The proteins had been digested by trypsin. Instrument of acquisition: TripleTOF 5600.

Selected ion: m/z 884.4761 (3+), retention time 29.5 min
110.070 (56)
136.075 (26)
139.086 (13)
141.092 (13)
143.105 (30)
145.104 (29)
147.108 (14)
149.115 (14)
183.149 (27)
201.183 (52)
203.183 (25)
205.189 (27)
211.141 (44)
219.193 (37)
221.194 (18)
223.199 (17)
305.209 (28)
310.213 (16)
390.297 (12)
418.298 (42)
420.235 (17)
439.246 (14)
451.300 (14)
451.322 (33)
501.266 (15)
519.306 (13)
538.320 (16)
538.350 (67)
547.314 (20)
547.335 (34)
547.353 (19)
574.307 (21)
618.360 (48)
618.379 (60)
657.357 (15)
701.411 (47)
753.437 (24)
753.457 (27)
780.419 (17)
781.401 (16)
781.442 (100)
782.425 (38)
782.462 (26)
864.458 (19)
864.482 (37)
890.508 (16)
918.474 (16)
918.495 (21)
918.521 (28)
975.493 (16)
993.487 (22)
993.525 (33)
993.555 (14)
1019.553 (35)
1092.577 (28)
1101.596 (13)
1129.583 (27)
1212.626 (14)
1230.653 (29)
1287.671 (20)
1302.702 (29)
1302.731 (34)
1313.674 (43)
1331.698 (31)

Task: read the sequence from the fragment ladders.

The precursor has m/z 884.4761 and charge 3+, which gives a neutral mass of 2650.406 Da.

We read the y series from the C-terminus, starting from water plus a proton (19.018):
y1 451.322: +432.304 = K(+304.21)
y2 538.350: +87.028 = S
y3 701.411: +163.061 = Y
y4 864.482: +163.071 = Y
y5 993.525: +129.043 = E
y6 1092.577: +99.052 = V
y8 1302.731: +210.154 = possibly L/I + P (order not shown)
Intact peptide (MH+) less the final y ion: 1348.68 = an unassigned stretch

b-ion ladder, read starting at the N-terminus, from a single proton (1.007):
b1 418.298: +417.291 = L/I with the terminal +304.21
b2 547.335: +129.037 = E
b3 618.379: +71.044 = A
b4 781.442: +163.063 = Y
b5 918.495: +137.053 = H
b6 1019.553: +101.058 = T

Across the two ladders, b 1019.553 to the complement of y 1302.731: 330.14 = an unassigned stretch

These singly charged ions give only part of the sequence: [iTRAQ8plex]-LEAYHT[330.14][210.154]VEYYSK[iTRAQ8plex]. Any L could be I.

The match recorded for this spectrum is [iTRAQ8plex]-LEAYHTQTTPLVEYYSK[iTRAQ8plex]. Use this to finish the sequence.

330.14 Da is QTT, whose residues add up to 330.154.
210.154 Da is PL, whose residues add up to 210.137.
The whole peptide comes to 2650.410 Da, against 2650.406 measured.

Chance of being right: 0.99
Peak identities: 781.442 is b4+ | 538.350 is y2+ | 618.379 is b3+ | 110.070 is immonium H | 701.411 is y3+ | 418.298 is b1+ | 864.482 is y4+ | 1019.553 is b6+ | 547.335 is b2+ | 1302.731 is y8+ | 993.525 is y5+ | 451.322 is y1+ | 1331.698 is b9-H2O+ | 1230.653 is b8-H2O+ | 1092.577 is y6+ | 1129.583 is b7-H2O+ | 136.075 is immonium Y | 918.495 is b5+ | 574.307 is b7++ | 780.419 is b11++ | 890.508 is a5+ | 310.213 is int(PLV) | 975.493 is y5-H2O+ | 501.266 is b6-H2O++ | 390.297 is a1+